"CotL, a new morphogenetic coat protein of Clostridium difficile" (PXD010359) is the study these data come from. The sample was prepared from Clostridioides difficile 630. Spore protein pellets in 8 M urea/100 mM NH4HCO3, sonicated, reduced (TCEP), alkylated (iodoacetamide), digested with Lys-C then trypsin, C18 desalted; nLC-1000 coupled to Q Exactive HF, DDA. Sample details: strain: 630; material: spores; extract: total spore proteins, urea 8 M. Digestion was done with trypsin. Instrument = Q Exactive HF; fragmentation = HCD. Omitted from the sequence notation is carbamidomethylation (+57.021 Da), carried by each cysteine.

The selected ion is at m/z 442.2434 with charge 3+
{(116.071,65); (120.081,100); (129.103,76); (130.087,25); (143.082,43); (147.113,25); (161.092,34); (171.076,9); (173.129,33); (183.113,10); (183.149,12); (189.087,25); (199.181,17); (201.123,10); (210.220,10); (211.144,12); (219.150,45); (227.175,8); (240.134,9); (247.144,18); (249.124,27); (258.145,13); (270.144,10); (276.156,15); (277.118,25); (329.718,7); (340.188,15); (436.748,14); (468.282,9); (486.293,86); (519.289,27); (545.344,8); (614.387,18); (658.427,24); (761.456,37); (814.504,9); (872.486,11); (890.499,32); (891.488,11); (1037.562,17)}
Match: STVFEFKPLEK - 99%
Modified residues: none; Elemental formula: C63H97N13O18; Backbone bonds with an ion: 8 of 10; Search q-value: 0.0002; Protein's organism: Clostridioides difficile; Measured neutral mass: 1323.708 Da; Residues the ladder does not order: S1-T2, P8-L9
Fragment matches: Imm-F = 120.08 | y1-H2O = 129.10 | y1-NH3 = 130.09 | y1 = 147.11 | a2 = 161.09 | b2-H2O = 171.08 | int(TV-CO) = 173.13 | int(TV-H2O) = 183.11 | int(PL-CO) = 183.15 | b2 = 189.09 | int(TV) = 201.12 | int(PL) = 211.14 | int(VF-CO) = 219.15 | int(VF) = 247.14 | int(FE-CO) = 249.12 | y2-H2O = 258.15 | b3-H2O = 270.14 | y2 = 276.16 | int(FE) = 277.12 | int(PLE) = 340.19 | y7-H2O^2+ = 436.75 | y4-H2O = 468.28 | y4 = 486.29 | y8^2+ = 519.29 | y5 = 614.39 | y6 = 761.46 | y7-H2O = 872.49 | y7 = 890.50 | y8 = 1037.56